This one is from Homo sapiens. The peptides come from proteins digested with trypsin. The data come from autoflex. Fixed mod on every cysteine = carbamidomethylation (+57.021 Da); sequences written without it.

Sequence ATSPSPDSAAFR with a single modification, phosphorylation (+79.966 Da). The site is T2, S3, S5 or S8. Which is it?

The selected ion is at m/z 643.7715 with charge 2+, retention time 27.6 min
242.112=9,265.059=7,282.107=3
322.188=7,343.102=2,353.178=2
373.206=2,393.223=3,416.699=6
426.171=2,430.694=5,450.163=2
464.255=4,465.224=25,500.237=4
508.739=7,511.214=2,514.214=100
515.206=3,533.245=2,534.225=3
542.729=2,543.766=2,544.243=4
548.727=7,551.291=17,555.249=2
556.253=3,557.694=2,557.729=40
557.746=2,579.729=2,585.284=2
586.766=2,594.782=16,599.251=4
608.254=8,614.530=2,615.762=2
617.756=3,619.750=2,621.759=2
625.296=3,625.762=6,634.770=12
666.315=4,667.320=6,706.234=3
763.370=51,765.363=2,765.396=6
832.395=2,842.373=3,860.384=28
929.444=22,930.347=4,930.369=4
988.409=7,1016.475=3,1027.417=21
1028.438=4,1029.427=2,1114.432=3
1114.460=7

Ion(s) y9++ at 514.214, y8 at 930.369 and y9 at 1027.417: match for S5, no match for S3. Take y9++ at 514.214, y10++ at 557.729 and y9 at 1027.417: this evidence fits S5 and not T2. Checked against y5 at 551.291, y6 at 666.315 and y7 at 763.370: S5 fits, no fit for S8. Site: S5. Peptide: ATSPS[+79.9663]PDSAAFR.

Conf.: confident
Peaks accounted for: 514.214 [y9++] | 763.370 [y7] | 557.729 [y10++] | 465.224 [y9-H3PO4++] | 929.444 [y9-H3PO4] | 1027.417 [y9] | 551.291 [y5] | 594.782 [precursor-H3PO4++] | 634.770 [precursor-H2O++] | 242.112 [b3-H2O] | 608.254 [y11++] | 265.059 [int PS[+79.9663]] | 322.188 [y2] | 1114.460 [y10] | 508.739 [y10-H3PO4++] | 548.727 [y10-H2O++] | 416.699 [y8-H3PO4++] | 464.255 [y4] | 599.251 [y11-H2O++] | 666.315 [y6] | 930.369 [y8] | 1016.475 [y10-H3PO4] | 393.223 [y3] | 832.395 [y8-H3PO4]